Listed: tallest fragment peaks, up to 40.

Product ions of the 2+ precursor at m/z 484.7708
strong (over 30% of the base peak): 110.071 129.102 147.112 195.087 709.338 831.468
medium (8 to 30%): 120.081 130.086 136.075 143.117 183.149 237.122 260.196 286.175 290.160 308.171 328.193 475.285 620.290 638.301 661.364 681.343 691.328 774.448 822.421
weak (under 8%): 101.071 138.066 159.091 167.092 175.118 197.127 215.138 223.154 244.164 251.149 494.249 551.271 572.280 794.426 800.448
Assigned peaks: 147.112 = y1 | 260.196 = y2 | 475.285 = y5 | 661.364 = y6 | 774.448 = y7 | 831.468 = y8 | 195.087 = b2 | 308.171 = b3 | 494.249 = b4 | 551.271 = b5 | 638.301 = b6 | 709.338 = b7 | 822.421 = b8 | 129.102 = y1-H2O | 130.086 = y1-NH3 | 290.160 = b3-H2O | 620.290 = b6-H2O | 691.328 = b7-H2O | 167.092 = a2 | 681.343 = a7 | 794.426 = a8 | 110.071 = immonium H | 159.091 = immonium W
Interpretation: HGLWGSALK
ID confidence: 99%
Next best: none close
PTMs: none; Calculated mass: 967.5240 Da; Precursor error: +3.2 ppm; Matched intensity: 77%; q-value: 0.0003; Source protein: Betaine--homocysteine S-methyltransferase 1-like isoform X1 (LOC116297504, A0A6P8I1E8); Location: 325-333; Order taken from the database: none

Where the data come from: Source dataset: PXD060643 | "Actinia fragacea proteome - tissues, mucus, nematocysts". The sample comes from Actinia fragacea. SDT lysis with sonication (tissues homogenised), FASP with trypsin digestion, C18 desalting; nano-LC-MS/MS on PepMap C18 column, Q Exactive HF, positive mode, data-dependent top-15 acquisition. Recorded for this sample: extract: SDT buffer protein extract, trypsin digest. Digestion enzyme: trypsin. Spectra were acquired on Q Exactive HF.